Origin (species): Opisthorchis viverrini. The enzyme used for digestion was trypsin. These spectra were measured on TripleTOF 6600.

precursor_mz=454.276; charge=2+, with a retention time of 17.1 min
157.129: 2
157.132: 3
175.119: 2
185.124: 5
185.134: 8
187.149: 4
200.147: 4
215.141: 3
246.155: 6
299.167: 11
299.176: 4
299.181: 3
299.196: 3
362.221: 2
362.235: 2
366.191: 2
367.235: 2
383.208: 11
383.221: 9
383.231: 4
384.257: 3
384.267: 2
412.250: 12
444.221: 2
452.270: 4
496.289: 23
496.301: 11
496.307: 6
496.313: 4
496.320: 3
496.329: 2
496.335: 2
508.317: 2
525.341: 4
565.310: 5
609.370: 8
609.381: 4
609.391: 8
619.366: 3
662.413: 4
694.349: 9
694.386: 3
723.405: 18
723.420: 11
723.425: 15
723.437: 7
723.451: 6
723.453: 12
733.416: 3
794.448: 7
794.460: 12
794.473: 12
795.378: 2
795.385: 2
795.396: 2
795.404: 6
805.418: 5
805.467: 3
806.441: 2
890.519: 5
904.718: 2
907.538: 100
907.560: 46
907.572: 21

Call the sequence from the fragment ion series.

The precursor at m/z 454.276, charge 2+, has a neutral mass of 906.537 Da.

Start at 19.018 (water plus a proton) and follow the y series from the C-terminus:
y1 175.119: +156.101 = R
y2 246.155: +71.036 = A
y3 383.221: +137.066 = H
y4 496.301: +113.080 = L/I
y5 609.381: +113.080 = L/I
y6 723.425: +114.044 = N
y7 794.460: +71.035 = A
End of the y ladder to MH+: 113.08 = L/I

Take a proton (1.007) as the start and read the b series from the N-terminus:
b ion 299.176: +298.169 = a gap that this step does not resolve
b ion 412.250: +113.074 = L/I
b ion 525.341: +113.091 = L/I
From: last b ion; to: whole peptide (MH+ - H2O); difference: 364.19 = a gap that this step does not resolve

We match the spectrum to LANLIHAR, calculated mass 906.540 Da. Telling L from I takes more than these masses.

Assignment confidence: almost certain
Peak labels: 157.132 a2; 175.119 y1; 246.155 y2; 299.176 b3; 362.221 y6^2+; 366.191 y3-NH3; 383.221 y3; 412.250 b4; 496.301 y4; 508.317 b5-NH3; 525.341 b5; 609.381 y5; 723.425 y6; 794.460 y7